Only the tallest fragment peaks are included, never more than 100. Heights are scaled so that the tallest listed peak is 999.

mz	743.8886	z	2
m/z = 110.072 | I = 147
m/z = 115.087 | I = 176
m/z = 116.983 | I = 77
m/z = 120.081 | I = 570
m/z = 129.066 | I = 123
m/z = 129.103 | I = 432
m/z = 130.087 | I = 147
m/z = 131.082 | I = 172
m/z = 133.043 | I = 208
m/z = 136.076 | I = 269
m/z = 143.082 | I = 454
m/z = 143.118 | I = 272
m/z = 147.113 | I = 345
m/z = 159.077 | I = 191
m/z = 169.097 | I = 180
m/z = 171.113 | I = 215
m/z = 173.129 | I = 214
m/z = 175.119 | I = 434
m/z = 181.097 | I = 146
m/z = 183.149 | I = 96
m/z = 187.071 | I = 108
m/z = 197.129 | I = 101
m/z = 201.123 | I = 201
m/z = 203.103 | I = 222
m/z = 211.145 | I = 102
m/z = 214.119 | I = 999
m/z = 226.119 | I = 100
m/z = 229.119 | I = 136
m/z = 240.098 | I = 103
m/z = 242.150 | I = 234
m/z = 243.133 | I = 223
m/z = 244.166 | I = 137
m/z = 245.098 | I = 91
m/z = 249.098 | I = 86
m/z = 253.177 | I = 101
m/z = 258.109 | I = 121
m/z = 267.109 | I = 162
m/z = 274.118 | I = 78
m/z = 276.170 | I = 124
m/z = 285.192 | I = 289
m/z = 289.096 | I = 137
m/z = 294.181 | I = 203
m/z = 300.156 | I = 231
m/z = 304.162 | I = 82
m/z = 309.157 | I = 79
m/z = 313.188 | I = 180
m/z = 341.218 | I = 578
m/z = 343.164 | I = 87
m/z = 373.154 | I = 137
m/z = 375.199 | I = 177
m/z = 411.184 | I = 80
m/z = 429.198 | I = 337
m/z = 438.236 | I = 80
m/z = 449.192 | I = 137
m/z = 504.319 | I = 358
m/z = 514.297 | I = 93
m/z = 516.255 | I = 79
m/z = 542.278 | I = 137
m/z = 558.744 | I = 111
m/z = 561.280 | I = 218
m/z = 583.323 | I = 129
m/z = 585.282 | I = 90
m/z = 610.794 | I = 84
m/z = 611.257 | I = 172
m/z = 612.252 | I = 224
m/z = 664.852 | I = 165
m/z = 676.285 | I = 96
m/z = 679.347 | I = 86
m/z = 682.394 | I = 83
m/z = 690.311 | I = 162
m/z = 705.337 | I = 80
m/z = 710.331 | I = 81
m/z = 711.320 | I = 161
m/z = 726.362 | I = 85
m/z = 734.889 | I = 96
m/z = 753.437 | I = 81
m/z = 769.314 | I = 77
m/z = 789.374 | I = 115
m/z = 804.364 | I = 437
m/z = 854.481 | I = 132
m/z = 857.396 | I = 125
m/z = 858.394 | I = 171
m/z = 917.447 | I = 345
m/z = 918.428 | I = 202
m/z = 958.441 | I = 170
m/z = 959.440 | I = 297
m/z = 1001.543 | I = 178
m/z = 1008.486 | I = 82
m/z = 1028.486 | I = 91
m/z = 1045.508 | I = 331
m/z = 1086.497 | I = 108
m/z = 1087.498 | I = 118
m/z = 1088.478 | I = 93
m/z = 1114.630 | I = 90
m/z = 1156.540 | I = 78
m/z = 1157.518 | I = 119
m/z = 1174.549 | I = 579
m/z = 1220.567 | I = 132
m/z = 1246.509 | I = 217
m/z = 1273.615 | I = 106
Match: M[Oxidation]PQLFTAVGANPPK
Chance of being right: 0.99
Calculated monoisotopic mass: 1485.7650 Da | Error: -1.6 ppm | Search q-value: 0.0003 | Protein match: ATP-dependent zinc metalloprotease FtsH (ftsH, D1J722) | Residues the ladder does not order: M1-P2, G9-N11
Peak identities:
ion	m/z
immonium F	120.081
y1-H2O	129.103
y1-NH3	130.087
y1	147.113
b2-CH4SO	181.097
y2	244.166
b2	245.098
b3-CH4SO	309.157
y3	341.218
b3	373.154
y4-NH3	438.236
y6	583.323
y7	682.394
parent-H2O++	734.889
y8	753.437
y9	854.481
y10	1001.543
y11	1114.630
Probably co-isolated: AAAVEQLNEWAER (2+, m/z 743.87): b2 143.082, y1 175.119, b3 214.119, y2 304.162, b4 313.188, y3 375.199, y4 561.280, y6 804.364, y7 917.447, y8 1045.508, y9 1174.549, y10 1273.615

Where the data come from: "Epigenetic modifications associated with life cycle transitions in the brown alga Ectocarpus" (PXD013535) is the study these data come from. The material is from Ectocarpus siliculosus. The sample: strain: Ec32; material: histones from isolated nuclei; extract: acid-extracted histones, SDS-PAGE gel band, protease digest. Proteins were subjected to digestion with trypsin. Fragmentation by HCD; spectra measured on Q Exactive HF-X.